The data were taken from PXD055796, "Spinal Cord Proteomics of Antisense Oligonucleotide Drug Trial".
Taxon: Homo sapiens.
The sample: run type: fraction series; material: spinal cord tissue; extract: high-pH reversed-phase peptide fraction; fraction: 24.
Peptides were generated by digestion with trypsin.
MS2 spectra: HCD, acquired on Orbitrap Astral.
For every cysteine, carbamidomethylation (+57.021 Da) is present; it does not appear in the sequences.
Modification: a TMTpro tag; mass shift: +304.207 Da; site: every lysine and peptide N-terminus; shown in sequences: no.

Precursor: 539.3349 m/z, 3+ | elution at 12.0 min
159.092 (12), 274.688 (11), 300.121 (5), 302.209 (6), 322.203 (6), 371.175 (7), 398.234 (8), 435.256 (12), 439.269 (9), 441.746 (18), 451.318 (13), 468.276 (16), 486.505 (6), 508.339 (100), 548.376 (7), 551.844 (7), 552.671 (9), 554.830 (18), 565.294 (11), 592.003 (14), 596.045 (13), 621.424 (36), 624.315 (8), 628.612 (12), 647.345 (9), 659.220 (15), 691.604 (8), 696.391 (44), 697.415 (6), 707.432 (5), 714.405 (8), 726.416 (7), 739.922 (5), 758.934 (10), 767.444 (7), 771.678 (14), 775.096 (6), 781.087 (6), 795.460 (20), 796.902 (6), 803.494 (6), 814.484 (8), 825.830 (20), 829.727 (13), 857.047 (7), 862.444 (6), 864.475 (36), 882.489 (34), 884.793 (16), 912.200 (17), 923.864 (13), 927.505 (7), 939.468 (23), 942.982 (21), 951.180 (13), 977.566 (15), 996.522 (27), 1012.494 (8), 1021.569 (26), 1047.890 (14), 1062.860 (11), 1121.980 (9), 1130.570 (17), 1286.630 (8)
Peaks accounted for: 451.318: y1 | 508.339: y2 | 621.424: y3 | 468.276: b1 | 696.391: b3 | 795.460: b4 | 882.489: b5 | 864.475: b5-H2O | 977.566: b6-H2O
Peptide call: YLDVSILGK - confident, 99%
Chemical formula: C63[13C]14H128N12[15N]4O20; Monoisotopic mass: 1614.9842 Da; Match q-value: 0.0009; From protein: N(6)-adenosine-methyltransferase catalytic subunit METTL3 (METTL3, Q86U44); Protein positions: 380-388; Precursor neutral mass: 1614.983 Da; Residues whose order the peaks leave open: L2-D3